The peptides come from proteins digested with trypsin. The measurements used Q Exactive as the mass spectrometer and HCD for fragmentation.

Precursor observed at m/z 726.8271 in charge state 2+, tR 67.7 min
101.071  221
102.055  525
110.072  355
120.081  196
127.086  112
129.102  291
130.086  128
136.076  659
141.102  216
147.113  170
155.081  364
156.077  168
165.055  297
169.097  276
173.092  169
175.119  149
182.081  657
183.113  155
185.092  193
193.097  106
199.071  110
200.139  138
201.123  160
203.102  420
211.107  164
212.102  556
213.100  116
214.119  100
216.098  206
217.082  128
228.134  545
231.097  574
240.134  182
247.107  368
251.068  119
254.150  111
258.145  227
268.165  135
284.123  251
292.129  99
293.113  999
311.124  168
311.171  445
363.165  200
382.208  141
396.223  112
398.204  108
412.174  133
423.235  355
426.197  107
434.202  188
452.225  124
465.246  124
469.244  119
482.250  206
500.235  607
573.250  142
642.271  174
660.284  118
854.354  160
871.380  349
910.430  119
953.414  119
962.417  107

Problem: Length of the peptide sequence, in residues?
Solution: Residues: 13.

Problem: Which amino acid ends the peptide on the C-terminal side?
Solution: Y = tyrosine.

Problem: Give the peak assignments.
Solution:
- 182.08: y1 +Y
- 311.12: y2 +E
- 412.17: y3 +T
- 228.13: b2 +LN
- 573.25: b5 +TDE
- 660.28: b6 +S
- 871.38: b8 +PN
- 293.11: y2-H2O
- 211.11: b2-NH3
- 311.17: b3-H2O
- 426.20: b4-H2O
- 642.27: b6-H2O
- 854.35: b8-NH3
- 953.41: b9-NH3
- 200.14: a2
- 382.21: internal PNVA
- 398.20: internal SPNV
- 102.06: immonium E
- 136.08: immonium Y

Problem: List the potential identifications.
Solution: LNTDESPNVATEY (confidence 99%)

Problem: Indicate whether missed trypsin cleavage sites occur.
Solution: No site was missed.

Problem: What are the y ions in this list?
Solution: y1, y2 and y3.

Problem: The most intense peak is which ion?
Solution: At m/z 293.113 the ion is y2-H2O, which denotes the last 2 residues (EY), charge 1+ after loss of water.